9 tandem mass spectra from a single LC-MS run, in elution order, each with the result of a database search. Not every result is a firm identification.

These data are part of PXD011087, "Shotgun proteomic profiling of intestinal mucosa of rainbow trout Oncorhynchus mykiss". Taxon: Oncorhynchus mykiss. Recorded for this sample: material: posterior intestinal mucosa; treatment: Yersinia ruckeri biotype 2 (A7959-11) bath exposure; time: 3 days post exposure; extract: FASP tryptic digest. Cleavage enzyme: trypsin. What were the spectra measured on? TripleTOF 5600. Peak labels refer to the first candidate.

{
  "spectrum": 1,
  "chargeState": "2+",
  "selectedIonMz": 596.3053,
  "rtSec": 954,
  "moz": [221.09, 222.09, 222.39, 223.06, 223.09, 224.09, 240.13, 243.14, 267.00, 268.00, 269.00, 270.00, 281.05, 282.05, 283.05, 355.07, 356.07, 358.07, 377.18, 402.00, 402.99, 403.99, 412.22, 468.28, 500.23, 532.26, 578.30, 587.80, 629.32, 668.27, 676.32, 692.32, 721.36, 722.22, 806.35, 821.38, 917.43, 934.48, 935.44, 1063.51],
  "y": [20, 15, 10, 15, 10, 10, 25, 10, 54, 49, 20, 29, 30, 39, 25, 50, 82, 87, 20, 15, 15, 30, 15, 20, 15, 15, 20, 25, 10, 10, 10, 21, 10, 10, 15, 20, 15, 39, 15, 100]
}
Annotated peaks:
532.26,y(8)^2
587.80,precursor-NH3^2
629.32,b(5)
821.38,y(6)
917.43,y(7)-NH3
934.48,y(7)
1063.51,y(8)
Top hit: KELEEMREK
Match confidence: 0.75

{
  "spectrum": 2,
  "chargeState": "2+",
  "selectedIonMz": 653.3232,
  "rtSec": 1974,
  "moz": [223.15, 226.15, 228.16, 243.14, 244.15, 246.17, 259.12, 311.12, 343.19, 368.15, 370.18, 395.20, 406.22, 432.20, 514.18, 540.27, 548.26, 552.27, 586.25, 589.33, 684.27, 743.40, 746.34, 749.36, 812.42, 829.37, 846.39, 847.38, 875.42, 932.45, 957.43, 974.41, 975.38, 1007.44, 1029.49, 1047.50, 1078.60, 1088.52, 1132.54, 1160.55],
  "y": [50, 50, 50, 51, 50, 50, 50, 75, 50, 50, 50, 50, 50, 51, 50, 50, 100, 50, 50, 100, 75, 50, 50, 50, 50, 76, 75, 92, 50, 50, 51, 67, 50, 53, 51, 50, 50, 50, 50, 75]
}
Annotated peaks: none made
Top hit: no peptide assigned

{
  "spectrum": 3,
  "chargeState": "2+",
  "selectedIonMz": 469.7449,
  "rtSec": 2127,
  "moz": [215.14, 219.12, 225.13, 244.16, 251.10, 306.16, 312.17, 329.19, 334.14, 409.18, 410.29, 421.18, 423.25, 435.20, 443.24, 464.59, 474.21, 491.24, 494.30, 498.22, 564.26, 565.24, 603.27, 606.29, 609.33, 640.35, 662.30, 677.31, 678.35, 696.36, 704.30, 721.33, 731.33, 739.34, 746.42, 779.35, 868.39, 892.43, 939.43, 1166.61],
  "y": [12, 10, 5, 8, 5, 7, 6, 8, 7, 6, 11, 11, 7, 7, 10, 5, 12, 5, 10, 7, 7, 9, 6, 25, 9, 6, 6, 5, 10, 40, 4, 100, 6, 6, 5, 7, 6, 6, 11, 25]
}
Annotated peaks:
215.14,a(2)
225.13,b(2)-H2O
423.25,y(3)
494.30,y(4)
498.22,b(5)-H2O
609.33,y(5)
678.35,y(6)-H2O
696.36,y(6)
Top hit: EISDAYIK
Match confidence: 0.90
Error: -0.4 ppm
Species: Oncorhynchus mykiss

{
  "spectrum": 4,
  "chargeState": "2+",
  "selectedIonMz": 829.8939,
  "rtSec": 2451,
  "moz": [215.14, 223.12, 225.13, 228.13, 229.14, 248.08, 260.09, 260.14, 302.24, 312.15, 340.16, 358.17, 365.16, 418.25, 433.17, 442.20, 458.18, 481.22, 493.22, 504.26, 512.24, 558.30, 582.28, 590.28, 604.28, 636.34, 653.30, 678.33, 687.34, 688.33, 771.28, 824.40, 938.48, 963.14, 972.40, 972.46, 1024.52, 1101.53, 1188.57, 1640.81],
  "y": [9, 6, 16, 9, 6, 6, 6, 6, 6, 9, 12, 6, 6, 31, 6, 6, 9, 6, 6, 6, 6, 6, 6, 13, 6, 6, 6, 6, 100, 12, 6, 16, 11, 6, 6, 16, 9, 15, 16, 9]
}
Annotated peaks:
215.14,a(2)
358.17,b(3)
418.25,y(4)
590.28,y(6)
687.34,y(7)
824.40,y(8)
Top hit: ELDLSYNHPGDSGVR
Match confidence: 0.90
Error: +2.2 ppm

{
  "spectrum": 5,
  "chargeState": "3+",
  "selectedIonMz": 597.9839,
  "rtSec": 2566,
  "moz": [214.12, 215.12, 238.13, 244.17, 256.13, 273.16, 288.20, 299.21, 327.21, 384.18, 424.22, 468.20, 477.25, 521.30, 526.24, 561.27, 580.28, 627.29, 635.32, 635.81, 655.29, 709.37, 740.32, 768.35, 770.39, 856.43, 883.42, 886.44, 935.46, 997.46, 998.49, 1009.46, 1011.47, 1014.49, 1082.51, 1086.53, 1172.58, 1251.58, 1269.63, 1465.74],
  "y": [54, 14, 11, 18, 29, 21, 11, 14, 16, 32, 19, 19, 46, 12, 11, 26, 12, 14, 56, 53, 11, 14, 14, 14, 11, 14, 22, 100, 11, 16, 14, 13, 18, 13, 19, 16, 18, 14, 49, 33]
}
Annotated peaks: none made
Top hit: no reliable match

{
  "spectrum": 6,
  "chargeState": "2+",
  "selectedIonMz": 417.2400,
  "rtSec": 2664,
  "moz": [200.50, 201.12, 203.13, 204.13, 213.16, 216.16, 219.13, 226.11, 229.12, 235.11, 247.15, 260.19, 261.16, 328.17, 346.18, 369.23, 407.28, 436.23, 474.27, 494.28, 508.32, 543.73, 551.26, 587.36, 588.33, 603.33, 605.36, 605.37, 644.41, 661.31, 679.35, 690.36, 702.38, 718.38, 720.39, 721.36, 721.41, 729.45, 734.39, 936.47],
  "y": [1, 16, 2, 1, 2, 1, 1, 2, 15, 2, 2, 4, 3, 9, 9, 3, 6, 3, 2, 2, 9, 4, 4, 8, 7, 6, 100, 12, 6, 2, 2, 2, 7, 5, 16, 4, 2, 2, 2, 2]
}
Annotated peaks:
201.12,a(2)
229.12,b(2)
260.19,y(2)
508.32,y(4)
587.36,y(5)-H2O
588.33,y(5)-NH3
605.37,y(5)
702.38,y(6)-H2O
720.39,y(6)
Top hit: LDPTFIK
Match confidence: 0.80

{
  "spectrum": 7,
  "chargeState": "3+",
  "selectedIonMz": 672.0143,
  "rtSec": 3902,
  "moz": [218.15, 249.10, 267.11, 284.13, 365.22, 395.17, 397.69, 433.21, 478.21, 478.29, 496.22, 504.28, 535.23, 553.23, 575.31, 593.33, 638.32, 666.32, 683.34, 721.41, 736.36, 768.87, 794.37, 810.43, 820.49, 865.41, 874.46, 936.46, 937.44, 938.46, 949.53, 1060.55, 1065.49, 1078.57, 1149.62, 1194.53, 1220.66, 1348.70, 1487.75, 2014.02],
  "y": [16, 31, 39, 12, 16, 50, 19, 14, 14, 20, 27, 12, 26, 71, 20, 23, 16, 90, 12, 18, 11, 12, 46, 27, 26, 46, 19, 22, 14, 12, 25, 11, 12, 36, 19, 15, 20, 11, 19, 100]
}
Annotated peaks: none made
Top hit: no reliable match

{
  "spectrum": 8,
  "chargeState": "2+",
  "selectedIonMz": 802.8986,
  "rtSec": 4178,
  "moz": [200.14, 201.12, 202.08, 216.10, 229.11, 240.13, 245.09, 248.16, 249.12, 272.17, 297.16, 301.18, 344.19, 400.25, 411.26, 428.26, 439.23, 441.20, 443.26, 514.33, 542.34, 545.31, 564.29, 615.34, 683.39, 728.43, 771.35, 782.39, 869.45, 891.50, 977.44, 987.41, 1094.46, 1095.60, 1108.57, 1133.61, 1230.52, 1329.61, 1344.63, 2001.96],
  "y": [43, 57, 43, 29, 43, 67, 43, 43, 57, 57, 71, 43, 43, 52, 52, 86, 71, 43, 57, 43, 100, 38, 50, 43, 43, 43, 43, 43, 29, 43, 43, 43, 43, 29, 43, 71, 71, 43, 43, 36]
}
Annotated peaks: none made
Top hit: no confident match

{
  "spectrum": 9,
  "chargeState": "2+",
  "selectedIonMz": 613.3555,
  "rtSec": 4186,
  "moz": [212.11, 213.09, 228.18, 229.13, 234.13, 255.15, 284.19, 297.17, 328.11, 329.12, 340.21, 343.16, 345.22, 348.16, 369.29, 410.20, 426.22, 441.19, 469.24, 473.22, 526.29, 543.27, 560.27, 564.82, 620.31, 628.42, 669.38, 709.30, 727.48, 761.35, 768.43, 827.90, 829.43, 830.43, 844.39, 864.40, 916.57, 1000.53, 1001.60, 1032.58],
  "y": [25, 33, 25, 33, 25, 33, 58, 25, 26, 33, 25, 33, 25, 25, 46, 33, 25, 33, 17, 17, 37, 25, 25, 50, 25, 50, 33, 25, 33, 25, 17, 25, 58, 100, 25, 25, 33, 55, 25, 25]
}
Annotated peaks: none made
Top hit: none found